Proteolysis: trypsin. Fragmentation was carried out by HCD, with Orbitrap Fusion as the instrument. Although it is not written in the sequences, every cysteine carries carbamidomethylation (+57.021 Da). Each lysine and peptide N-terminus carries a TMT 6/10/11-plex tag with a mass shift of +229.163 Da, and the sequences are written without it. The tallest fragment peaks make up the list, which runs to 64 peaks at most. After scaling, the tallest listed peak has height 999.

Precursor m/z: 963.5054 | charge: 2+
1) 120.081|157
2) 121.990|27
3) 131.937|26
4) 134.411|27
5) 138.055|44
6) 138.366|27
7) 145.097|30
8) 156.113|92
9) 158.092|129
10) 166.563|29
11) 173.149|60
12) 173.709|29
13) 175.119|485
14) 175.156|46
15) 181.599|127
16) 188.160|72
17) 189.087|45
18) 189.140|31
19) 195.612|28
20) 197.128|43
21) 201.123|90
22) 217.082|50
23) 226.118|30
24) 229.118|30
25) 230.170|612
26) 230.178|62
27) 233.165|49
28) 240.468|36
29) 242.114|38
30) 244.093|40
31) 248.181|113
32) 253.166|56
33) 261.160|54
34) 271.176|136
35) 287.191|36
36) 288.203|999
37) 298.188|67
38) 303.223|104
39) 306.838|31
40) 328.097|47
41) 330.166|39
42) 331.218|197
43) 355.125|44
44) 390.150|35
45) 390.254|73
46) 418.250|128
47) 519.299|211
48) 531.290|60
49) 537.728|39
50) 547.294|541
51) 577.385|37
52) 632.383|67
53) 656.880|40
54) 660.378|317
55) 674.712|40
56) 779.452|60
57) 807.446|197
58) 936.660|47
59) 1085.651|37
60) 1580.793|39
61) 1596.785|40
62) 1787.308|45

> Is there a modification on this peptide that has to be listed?
No modification to report.

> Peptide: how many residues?
The peptide is 16 residues long.

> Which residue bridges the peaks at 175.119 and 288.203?
A gap of 113.084 fits leucine or isoleucine (L/I), residue mass 113.084.

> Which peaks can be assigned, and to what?
175.119	y1
288.203	y2
531.290	y5
331.218	b1
418.250	b2
547.294	b3
660.378	b4
807.446	b5
158.092	y1-NH3
271.176	y2-NH3
303.223	a1
390.254	a2
519.299	a3
632.383	a4
779.452	a5
189.087	ST internal
201.123	LS internal
217.082	SE internal
229.118	DL internal
233.165	IF-CO internal
244.093	GAD internal
261.160	IF internal
330.166	SEI internal
120.081	immonium F
230.170	whole tag

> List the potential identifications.
TSEIFLSSTAEGADLR (confidence 0.99)

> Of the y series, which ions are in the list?
y1, y2 and y5.

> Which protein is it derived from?
K Homology domain-containing protein (Ankhd1, A0ABK0LAD1), residues 114 to 129 (shared; other genes: 1).

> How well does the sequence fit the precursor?
The mass error is +0.9 ppm, as the calculated m/z is 963.5045.

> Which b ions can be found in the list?
b1, b2, b3, b4 and b5.